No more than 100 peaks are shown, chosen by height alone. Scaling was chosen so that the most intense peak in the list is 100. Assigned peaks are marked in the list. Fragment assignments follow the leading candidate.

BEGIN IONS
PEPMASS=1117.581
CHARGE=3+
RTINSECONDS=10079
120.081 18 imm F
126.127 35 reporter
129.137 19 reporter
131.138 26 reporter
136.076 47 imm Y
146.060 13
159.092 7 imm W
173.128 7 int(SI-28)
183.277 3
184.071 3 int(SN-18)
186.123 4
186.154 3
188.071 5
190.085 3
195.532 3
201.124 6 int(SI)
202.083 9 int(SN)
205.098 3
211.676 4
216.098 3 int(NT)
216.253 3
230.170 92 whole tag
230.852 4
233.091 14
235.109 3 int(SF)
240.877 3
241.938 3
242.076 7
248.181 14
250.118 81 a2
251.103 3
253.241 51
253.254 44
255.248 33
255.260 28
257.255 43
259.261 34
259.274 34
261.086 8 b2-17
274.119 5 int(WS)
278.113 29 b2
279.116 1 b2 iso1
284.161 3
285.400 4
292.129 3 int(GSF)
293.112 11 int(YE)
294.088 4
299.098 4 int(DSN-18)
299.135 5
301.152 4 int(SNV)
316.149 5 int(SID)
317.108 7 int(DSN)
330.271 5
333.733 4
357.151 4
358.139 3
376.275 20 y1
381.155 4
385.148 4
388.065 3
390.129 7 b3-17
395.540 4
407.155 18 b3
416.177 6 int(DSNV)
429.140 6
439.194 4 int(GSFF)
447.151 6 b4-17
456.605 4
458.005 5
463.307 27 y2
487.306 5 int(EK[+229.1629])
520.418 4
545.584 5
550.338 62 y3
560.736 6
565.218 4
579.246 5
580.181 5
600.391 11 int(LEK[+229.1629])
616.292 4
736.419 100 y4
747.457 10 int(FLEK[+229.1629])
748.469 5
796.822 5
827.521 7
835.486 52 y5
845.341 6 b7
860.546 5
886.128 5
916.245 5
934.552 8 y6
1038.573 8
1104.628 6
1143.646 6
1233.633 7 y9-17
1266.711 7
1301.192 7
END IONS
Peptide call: NYEGSFFLEK[+229.1629]LNTGASIDSNVVWSSK[+229.1629] - 90%
Mods: a TMT 6/10/11-plex tag on K10 and a TMT 6/10/11-plex tag on K26 | Chemical formula: C146[13C]8H234N34[15N]2O47 | Monoisotopic mass: 3349.7236 Da | Explained intensity: 60% | Observed mass: 3349.721 Da | Order not fixed by the main ion series: N1-Y2, G4-F7, L8-N20

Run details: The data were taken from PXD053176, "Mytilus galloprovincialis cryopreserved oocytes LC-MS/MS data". In terms of species, the sample is from Mytilus galloprovincialis. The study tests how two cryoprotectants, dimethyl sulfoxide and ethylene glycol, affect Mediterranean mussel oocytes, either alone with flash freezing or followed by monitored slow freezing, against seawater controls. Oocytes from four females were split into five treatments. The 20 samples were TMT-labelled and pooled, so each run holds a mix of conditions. Experimental condition: material: oocytes; multiplexed conditions: seawater control, DMSO 1.5 M, ethylene glycol 1.5 M, each cryoprotectant with flash freezing or monitored slow freezing; fraction: 8. The enzyme used for digestion was trypsin. The instrument used was LTQ Orbitrap Elite.